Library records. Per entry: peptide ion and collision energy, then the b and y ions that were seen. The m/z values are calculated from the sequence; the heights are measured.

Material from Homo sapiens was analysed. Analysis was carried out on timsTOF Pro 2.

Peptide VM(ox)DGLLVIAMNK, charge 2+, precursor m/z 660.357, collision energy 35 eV
419.159 | 82 "b4"
463.233 | 46 "y4"
532.244 | 55 "b5"
576.317 | 88 "y5"
645.328 | 100 "b6"
675.386 | 70 "y6"
744.396 | 38 "b7"
788.470 | 42 "y7"
857.480 | 70 "b8"
901.554 | 25 "y8"
958.575 | 59 "y9"
1073.602 | 68 "y10"

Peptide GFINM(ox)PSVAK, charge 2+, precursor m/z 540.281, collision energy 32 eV
501.303 | 45 "y5"
579.260 | 73 "b5"
648.339 | 66 "y6"
676.312 | 40 "b6"
762.381 | 55 "y7"
763.344 | 100 "b7"
875.466 | 35 "y8"

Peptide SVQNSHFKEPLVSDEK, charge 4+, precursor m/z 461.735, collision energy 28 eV
391.182 | 21 "y3"
394.213 | 100 "y7 2+"
478.214 | 84 "y4"
516.241 | 86 "b5"
577.283 | 66 "y5"
596.316 | 55 "y10 2+"
634.325 | 81 "b11 2+"
690.367 | 95 "y6"
708.362 | 81 "y12 2+"
787.420 | 89 "y7"
800.369 | 77 "b7"
1044.557 | 37 "y9"

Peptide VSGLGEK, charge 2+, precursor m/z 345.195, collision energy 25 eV
276.155 | 89 "y2"
333.177 | 51 "y3"
446.261 | 62 "y4"
503.282 | 65 "y5"
590.314 | 100 "y6"

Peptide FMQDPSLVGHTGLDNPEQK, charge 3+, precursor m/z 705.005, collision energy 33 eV
251.137 | 61 "y4 2+"
279.116 | 13 "b2"
407.175 | 40 "b3"
501.267 | 47 "y4"
522.202 | 47 "b4"
569.778 | 48 "y10 2+"
598.289 | 47 "y11 2+"
607.287 | 39 "b11 2+"
615.310 | 33 "y5"
647.823 | 100 "y12 2+"
704.365 | 33 "y13 2+"
730.337 | 50 "y6"
747.881 | 43 "y14 2+"
796.407 | 63 "y15 2+"
819.371 | 32 "b7"
843.421 | 25 "y7"
853.921 | 49 "y16 2+"
900.442 | 37 "y8"
917.950 | 44 "y17 2+"
918.439 | 22 "b8"
975.460 | 22 "b9"
983.470 | 15 "y18 2+"
983.952 | 58 "b18 2+"
1001.490 | 38 "y9"
1138.549 | 28 "y10"
1195.570 | 24 "y11"

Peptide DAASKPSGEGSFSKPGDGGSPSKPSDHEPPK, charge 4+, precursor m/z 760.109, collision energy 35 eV
473.235 | 40 "b5"
494.223 | 100 "b11 2+"
607.320 | 36 "y5"
796.371 | 60 "y16 2+"
809.379 | 14 "y7"
809.871 | 71 "b17 2+"
844.897 | 87 "y17 2+"
866.892 | 53 "b19 2+"
900.406 | 75 "b10"
906.432 | 35 "y8"
910.408 | 73 "b20 2+"
987.438 | 51 "b11"
1034.526 | 47 "y9"
1134.506 | 67 "b12"
1218.611 | 37 "y11"

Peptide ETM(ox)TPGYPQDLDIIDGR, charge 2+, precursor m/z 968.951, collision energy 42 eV
347.167 | 52 "y3"
460.251 | 63 "y4"
479.181 | 16 "b4"
573.336 | 92 "y5"
796.318 | 61 "b7"
801.446 | 100 "y7"
1141.585 | 74 "y10"
1249.541 | 59 "b11"
1458.722 | 43 "y13"

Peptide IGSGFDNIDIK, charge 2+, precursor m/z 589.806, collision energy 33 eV
258.145 | 9 "b3"
260.197 | 28 "y2"
375.224 | 18 "y3"
462.235 | 25 "b5"
488.308 | 16 "y4"
577.262 | 13 "b6"
602.351 | 47 "y5"
691.305 | 20 "b7"
717.378 | 100 "y6"
864.446 | 18 "y7"
919.416 | 15 "b9"
921.468 | 64 "y8"
1008.500 | 20 "y9"
1065.521 | 71 "y10"